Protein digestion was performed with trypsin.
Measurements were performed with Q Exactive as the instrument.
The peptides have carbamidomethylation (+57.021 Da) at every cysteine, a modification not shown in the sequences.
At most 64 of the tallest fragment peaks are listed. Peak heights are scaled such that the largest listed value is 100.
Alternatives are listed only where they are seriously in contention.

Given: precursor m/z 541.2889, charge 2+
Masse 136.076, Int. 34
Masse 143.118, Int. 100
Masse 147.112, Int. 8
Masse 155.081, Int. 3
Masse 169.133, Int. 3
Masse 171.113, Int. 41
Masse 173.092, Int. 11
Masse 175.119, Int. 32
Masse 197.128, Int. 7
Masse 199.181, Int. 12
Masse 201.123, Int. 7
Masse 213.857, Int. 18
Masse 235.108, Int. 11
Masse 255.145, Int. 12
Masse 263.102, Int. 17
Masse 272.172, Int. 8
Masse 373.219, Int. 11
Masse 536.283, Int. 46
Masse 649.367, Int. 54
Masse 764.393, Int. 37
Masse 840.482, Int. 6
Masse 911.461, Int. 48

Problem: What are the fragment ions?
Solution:
175.12  y1 +R
272.17  y2 +P
373.22  y3 +T
536.28  y4 +Y
649.37  y5 +I
764.39  y6 +D
911.46  y7 +F
171.11  b2 +AV
255.15  y2-NH3
143.12  a2
235.11  int FD-CO
263.10  int FD
136.08  imm. Y

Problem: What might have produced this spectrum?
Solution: AVFDIYTPR
Conf.: secure
Not ruled out: none in contention